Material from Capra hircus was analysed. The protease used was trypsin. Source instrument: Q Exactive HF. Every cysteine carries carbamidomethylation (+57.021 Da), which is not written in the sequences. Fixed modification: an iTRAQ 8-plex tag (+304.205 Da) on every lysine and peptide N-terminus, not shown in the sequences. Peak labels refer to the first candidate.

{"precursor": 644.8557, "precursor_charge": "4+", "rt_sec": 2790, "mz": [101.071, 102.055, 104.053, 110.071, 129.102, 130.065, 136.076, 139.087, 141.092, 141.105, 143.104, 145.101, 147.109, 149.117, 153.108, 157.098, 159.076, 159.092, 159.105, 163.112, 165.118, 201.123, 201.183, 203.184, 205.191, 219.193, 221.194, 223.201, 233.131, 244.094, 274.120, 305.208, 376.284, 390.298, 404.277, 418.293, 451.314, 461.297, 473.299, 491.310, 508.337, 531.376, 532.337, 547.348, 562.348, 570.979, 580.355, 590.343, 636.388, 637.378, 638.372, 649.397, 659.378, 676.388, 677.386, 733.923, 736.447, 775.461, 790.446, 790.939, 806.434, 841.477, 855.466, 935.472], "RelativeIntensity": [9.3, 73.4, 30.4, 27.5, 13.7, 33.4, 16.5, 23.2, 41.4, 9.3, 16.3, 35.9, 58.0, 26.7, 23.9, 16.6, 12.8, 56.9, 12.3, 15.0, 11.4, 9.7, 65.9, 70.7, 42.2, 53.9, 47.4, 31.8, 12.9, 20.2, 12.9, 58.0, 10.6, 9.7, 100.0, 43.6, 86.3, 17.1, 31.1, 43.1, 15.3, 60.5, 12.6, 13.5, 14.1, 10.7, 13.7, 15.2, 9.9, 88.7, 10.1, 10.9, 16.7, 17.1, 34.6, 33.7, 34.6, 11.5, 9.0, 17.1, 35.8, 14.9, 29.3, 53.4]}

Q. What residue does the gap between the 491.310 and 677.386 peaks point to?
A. The step is 186.076; tryptophan (W) has residue mass 186.079 and matches it.

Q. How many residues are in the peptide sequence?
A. 14 amino acid residues.

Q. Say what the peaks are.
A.
mz,ion
102.055,immonium E
104.053,immonium M
159.092,immonium W
305.208,tag ion
376.284,a1
404.277,b1
451.314,y1
473.299,b2-18
491.310,b2
562.348,y2-18
580.355,y2
637.378,y3
649.397,a3
659.378,b3-18
676.388,int KNE
677.386,b3
733.923,b7^2
736.447,y4
775.461,int EVKN
790.939,b8^2
806.434,b4
855.466,b9^2
935.472,b5

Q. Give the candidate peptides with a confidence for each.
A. {"VSWEEVKNEMVGEK": "firm, 99%"}

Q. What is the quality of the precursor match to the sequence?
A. The calculated m/z equals 644.8594; accordingly, the error equals -5.7 ppm.

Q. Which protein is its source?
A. Histidine--tRNA ligase, cytoplasmic (A0A8C2P8T0), residues 244 to 257 (shared; other genes: 5).